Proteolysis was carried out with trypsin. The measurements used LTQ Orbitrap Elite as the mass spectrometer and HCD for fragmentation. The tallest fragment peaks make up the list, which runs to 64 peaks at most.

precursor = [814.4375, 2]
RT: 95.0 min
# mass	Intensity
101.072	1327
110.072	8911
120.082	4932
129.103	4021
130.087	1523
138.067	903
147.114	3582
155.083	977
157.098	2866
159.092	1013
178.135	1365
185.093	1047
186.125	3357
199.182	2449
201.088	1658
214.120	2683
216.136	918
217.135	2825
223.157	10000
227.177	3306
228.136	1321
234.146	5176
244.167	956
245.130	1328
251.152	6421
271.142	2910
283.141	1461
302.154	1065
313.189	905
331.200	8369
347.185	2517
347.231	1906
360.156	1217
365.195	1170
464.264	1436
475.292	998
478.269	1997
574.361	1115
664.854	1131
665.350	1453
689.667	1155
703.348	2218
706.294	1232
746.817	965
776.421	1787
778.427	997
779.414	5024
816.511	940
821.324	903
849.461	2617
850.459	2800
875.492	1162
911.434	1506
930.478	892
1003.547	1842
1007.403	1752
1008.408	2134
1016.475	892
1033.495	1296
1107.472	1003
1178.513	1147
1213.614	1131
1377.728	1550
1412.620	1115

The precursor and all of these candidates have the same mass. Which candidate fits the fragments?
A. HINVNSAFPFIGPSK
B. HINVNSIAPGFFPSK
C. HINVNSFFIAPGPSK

B; HINVNSIAPGFFPSK. Matched b and y ions by option: 8 for A, 13 for B and 8 for C.

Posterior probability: 0.99
Ion assignments:
110.072 → imm H
120.082 → imm F
129.103 → y1-H2O
130.087 → y1-NH3
147.114 → y1
155.083 → internal PG
157.098 → internal PS-CO
185.093 → internal PS
186.125 → internal NV-CO
214.120 → internal NV
216.136 → y2-H2O
217.135 → internal FP-CO
223.157 → a2
228.136 → internal IN
234.146 → y2
245.130 → internal FP
251.152 → b2
302.154 → internal PGF
313.189 → y3-H2O
331.200 → y3
347.185 → b3-H2O
365.195 → b3
464.264 → b4
478.269 → y4
778.427 → b7
779.414 → y7
849.461 → b8
850.459 → y8
1003.547 → b10
1377.728 → y13